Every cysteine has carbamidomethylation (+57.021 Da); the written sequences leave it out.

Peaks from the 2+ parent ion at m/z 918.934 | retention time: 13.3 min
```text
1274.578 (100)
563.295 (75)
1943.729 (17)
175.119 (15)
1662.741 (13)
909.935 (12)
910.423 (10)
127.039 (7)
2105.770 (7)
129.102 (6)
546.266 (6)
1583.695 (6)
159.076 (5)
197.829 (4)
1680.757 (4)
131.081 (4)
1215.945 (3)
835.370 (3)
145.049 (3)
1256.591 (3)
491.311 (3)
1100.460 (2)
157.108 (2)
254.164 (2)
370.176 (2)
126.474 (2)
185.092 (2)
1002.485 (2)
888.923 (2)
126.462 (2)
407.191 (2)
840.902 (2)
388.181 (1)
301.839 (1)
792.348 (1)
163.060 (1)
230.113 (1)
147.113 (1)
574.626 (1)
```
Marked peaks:
mz,ion
175.12,y1 +R
835.37,y7
1274.58,y11
1583.70,y14 +PPD
792.35,y14^2+
1680.76,y15 +P
254.16,b2 +RP
563.30,b5 +PPD
1002.49,b9
1662.74,b15
157.11,y1-H2O
546.27,b5-NH3
909.94,precursor-H2O^2+
910.42,precursor-NH3^2+
131.08,int TG-CO
159.08,int TG
407.19,int PPPD
Leading candidate: RPPPDPVNETGHYSDR
Probability: 0.90
Not ruled out: none
Chemical formula: C78H117N25O27 | Matched intensity: 78% | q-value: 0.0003 | Protein: Isoleucine--tRNA ligase, cytoplasmic (SMACR_07812, A0A8S8ZH26) | Taxon: Sordaria macrospora | Precursor neutral mass: 1835.853 Da | Residues whose order the peaks leave open: P3-D5, P6-E9, T10-D15

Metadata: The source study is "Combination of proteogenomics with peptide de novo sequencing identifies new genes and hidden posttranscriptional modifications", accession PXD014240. The sample material stems from Sordaria macrospora. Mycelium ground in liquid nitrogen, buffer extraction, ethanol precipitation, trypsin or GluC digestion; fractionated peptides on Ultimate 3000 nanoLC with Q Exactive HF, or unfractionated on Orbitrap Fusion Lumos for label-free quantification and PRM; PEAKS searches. Recorded for this sample: strain: R19027 (wild type); genotype: wild type; genome: PRJNA391581; material: mycelium; time: 7 days; medium: BMM liquid medium; method: trypsin digestion, pH 8. Protease used: trypsin.